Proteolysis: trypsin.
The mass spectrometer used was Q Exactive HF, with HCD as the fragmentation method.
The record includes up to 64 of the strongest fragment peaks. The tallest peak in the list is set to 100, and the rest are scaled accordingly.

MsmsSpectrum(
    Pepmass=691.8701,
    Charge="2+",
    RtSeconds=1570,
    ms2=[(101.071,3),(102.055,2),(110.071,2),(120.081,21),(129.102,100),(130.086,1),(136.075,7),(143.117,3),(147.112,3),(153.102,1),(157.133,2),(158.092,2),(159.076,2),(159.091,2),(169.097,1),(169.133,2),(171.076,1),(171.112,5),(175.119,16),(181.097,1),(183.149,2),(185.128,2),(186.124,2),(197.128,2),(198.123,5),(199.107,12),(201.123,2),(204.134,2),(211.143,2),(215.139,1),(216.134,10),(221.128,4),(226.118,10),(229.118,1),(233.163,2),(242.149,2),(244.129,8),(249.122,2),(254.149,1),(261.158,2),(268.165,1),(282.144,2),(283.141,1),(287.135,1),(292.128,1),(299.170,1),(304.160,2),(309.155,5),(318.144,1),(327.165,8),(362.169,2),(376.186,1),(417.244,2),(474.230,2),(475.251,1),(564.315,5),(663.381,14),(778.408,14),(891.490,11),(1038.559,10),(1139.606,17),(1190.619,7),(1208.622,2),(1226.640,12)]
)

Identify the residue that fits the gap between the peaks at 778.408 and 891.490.
Observed 113.082, residue mass 113.084, matched to leucine or isoleucine (L/I).

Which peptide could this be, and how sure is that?
(+57.02)-VSTFLDVFIER
P(correct): 0.85
Alternatives: none of these (confidence 0.15)

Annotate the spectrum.
175.119 [y1] | 304.160 [y2] | 417.244 [y3] | 564.315 [y4] | 663.381 [y5] | 778.408 [y6] | 891.490 [y7] | 1038.559 [y8] | 1139.606 [y9] | 1226.640 [y10] | 244.129 [b2] | 1208.622 [b10] | 158.092 [y1-NH3] | 287.135 [y2-NH3] | 226.118 [b2-H2O] | 327.165 [b3-H2O] | 474.230 [b4-H2O] | 129.102 [a1] | 216.134 [a2] | 201.123 [LD-CO internal] | 221.128 [TF-CO internal] | 229.118 [LD internal] | 233.163 [FL-CO internal] | 249.122 [TF internal] | 261.158 [FL internal] | 362.169 [DVF internal] | 376.186 [FLD internal] | 475.251 [FLDV internal] | 102.055 [immonium E] | 120.081 [immonium F]

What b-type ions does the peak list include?
b2 and b10.

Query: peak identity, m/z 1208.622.
m/z 1208.622 corresponds to b10, i.e. the first 10 residues (VSTFLDVFIE), charge 1+.